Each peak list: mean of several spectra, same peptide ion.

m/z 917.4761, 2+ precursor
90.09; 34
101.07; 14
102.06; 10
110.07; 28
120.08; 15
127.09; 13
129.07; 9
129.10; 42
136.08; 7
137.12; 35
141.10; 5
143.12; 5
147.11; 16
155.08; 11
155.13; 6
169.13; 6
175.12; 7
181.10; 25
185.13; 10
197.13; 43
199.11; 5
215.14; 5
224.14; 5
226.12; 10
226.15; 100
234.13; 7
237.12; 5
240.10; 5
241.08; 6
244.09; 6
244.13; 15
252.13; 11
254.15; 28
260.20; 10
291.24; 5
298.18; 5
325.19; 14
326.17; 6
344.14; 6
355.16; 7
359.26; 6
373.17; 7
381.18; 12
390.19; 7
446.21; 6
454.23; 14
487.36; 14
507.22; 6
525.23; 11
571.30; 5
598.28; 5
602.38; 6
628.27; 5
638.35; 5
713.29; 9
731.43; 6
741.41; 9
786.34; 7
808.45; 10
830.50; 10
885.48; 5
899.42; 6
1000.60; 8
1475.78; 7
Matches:
1. M(+57.02)AVAESGMGIVEDKVIK (prob. 65%)
2. (+57.02)-MAVAESGMGIVEDKVIK (prob. 15%)
3. MAVAESGM(+57.02)GIVEDKVIK (prob. 5%)
The site of the modification is ambiguous.
Labelled peaks (first sequence):
90.09; 34 ?
101.07; 14 ?
102.06; 10 immonium E
110.07; 28 ?
120.08; 15 ?
127.09; 13 ?
129.07; 9 ?
129.10; 42 y1-H2O
136.08; 7 ?
137.12; 35 ?
141.10; 5 ?
143.12; 5 ?
147.11; 16 y1
155.08; 11 ?
155.13; 6 ?
169.13; 6 ?
175.12; 7 ?
181.10; 25 ?
185.13; 10 ?
197.13; 43 ?
199.11; 5 ?
215.14; 5 ?
224.14; 5 ?
226.12; 10 ?
226.15; 100 ?
234.13; 7 ?
237.12; 5 ?
240.10; 5 ?
241.08; 6 ?
244.09; 6 ?
244.13; 15 ?
252.13; 11 ?
254.15; 28 ?
260.20; 10 y2
291.24; 5 ?
298.18; 5 ?
325.19; 14 ?
326.17; 6 ?
344.14; 6 ?
355.16; 7 ?
359.26; 6 y3
373.17; 7 ?
381.18; 12 ?
390.19; 7 ?
446.21; 6 ?
454.23; 14 ?
487.36; 14 y4
507.22; 6 ?
525.23; 11 ?
571.30; 5 ?
598.28; 5 ?
602.38; 6 y5
628.27; 5 b6-H2O
638.35; 5 y12²⁺
713.29; 9 ?
731.43; 6 y6
741.41; 9 ?
786.34; 7 ?
808.45; 10 ?
830.50; 10 y7
885.48; 5 ?
899.42; 6 ?
1000.60; 8 y9
1475.78; 7 y14

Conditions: The analysed material came from Escherichia coli. These are HCD spectra.